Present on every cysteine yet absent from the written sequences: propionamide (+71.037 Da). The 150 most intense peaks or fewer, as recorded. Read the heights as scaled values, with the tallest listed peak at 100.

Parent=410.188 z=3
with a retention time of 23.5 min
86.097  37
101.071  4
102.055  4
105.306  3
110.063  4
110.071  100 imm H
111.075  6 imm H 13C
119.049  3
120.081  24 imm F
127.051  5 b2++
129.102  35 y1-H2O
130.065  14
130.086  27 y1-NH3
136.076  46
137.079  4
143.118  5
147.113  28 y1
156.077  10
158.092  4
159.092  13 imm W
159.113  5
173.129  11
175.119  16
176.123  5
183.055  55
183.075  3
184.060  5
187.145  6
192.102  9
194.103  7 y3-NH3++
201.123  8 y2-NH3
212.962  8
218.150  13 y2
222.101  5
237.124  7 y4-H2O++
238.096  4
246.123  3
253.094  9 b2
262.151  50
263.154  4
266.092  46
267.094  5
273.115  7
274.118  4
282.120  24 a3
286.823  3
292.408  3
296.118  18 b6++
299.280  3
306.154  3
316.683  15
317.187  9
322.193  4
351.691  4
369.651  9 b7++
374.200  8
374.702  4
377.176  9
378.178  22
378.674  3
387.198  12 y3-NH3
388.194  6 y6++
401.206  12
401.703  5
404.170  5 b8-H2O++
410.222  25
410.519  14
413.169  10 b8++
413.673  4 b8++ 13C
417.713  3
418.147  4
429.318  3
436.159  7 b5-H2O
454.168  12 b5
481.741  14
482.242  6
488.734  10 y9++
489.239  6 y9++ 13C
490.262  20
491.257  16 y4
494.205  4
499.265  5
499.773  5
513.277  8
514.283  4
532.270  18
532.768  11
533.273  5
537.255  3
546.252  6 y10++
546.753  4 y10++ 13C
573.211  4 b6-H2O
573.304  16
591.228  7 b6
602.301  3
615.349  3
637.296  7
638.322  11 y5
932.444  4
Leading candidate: HN[Deamidated]GGSHFSWAK (confident)
Backbone bonds with an ion: 8 of 10 | Protein: Probable D-lactate dehydrogenase, mitochondrial (LDHD, A0AAA9SMC1) | Location: 325-335 | Species: Bos taurus

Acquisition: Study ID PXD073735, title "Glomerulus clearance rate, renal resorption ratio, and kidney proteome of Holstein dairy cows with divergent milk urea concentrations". The specimen is from Bos taurus. Sample conditions: strain: German Holstein; material: kidney cortex and medulla; medium: total mixed ration, 15% crude protein. The protein sample was treated with trypsin for digestion. The measurements were made on Q Exactive HF.